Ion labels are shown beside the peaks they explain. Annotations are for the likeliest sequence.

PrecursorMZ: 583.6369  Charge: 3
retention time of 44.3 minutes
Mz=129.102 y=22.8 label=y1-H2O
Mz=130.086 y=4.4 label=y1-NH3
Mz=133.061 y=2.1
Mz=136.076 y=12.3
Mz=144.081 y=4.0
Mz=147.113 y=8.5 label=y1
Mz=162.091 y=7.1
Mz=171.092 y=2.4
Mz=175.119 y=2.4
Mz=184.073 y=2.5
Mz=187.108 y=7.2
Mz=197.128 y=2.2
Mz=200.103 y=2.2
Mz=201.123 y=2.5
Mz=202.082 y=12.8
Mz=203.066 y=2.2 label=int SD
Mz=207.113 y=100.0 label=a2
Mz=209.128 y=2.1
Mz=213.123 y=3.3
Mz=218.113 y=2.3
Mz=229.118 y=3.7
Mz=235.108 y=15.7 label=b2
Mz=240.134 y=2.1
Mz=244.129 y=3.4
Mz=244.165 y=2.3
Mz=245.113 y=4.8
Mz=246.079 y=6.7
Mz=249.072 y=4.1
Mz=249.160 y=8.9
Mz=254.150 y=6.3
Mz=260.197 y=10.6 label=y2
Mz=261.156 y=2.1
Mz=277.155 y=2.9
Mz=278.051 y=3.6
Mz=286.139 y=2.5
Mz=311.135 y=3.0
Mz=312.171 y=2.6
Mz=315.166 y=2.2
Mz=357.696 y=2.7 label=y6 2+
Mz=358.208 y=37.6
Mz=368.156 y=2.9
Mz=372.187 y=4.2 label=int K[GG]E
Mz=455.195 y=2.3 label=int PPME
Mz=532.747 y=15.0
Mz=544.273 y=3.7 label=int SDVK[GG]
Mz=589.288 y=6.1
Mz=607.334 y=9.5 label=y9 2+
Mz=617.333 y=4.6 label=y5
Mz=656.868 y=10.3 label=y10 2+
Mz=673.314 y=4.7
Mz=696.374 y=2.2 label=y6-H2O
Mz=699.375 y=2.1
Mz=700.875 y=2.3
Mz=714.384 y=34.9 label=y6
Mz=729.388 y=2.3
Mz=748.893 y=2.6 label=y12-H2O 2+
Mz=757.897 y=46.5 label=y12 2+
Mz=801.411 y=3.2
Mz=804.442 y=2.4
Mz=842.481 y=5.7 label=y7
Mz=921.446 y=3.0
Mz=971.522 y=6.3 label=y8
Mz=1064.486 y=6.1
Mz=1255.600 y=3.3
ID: SFSDVK[GG]EKPPMELK (prob. 0.99)
Elemental formula: C77H125N19O25S; Theoretical neutral mass: 1747.8815 Da; Explained intensity: 58%; Measured neutral mass: 1747.889 Da; Specificity: one end was not made by the enzyme; Order not shown by the fragments: S1-F2, S3-D4, P10-E12

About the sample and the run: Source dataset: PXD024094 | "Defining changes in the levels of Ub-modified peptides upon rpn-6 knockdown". Derived from Caenorhabditis elegans. Worms lysed in urea, trypsin digested, diGly (K-ε-GG) antibody enrichment of Ub-peptides, C18 StageTip cleanup, label-free LC-MS/MS on Q Exactive Plus. Sample details: material: whole worms; genotype: wild type; time: day 5 of adulthood; extract: diGly (K-ε-GG) peptide enrichment; treatment: vector RNAi (control). Digestion protease: trypsin. Fragmentation | HCD.